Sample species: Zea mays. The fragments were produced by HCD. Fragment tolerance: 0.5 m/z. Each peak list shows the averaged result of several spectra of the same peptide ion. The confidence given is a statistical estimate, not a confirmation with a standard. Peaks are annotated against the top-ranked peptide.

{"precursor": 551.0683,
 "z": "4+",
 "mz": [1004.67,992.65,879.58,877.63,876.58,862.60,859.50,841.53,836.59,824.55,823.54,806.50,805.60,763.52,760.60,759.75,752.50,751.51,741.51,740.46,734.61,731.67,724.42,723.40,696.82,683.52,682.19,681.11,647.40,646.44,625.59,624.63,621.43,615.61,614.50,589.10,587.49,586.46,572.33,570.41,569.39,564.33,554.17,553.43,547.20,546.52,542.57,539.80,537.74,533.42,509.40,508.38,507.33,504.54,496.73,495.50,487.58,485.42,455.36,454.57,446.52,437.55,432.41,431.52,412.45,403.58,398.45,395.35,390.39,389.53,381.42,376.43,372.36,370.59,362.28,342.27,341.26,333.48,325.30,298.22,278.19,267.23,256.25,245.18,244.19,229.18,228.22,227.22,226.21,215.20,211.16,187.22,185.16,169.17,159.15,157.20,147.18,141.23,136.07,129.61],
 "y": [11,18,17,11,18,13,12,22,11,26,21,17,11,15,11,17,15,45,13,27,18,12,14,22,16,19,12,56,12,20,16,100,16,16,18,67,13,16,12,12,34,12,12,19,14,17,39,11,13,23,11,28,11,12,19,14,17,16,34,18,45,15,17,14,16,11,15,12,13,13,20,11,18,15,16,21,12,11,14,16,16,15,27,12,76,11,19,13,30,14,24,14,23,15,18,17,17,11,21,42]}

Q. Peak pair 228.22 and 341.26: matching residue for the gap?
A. The two peaks differ by 113.04; this matches leucine or isoleucine (L/I), residue mass 113.08.

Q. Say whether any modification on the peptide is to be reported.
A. No.

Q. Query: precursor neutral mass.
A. The value is 2200.244 Da, the product of (m/z − 1.00728) and 4.

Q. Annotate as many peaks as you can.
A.
- 147.18: y_1+
- 244.19: y_2+
- 372.36: y_3+
- 485.42: y_4+
- 614.50: y_5+
- 751.51: y_6+
- 879.58: y_7+
- 992.65: y_8+
- 589.10: y_10++
- 624.63: y_11++
- 681.11: y_12++
- 731.67: y_13++
- 228.22: b_2+
- 341.26: b_3+
- 455.36: b_4+
- 569.39: b_5+
- 683.52: b_6+
- 342.27: b_6++
- 740.46: b_7+
- 841.53: b_8+
- 226.21: y_2-H2O+
- 211.16: b_2-NH3+
- 723.40: b_7-NH3+
- 570.41: b_5+ isotope
- 724.42: b_7-NH3+ isotope
- 741.51: b_7+ isotope
- 752.50: y_6+ isotope

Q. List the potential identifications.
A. ARLNNNGTLAALLQHELKPK - 0.99

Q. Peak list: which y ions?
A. y1, y2, y3, y4, y5, y6, y7, y8, y10, y11, y12 and y13.

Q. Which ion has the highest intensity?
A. m/z 624.63 is assigned as y_11++, that is, the last 11 residues (AALLQHELKPK), charge 2+.

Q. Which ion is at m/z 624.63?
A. It is y_11++ at m/z 624.63: the last 11 residues (AALLQHELKPK), charge 2+.

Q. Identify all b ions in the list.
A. b2, b3, b4, b5, b6, b7 and b8.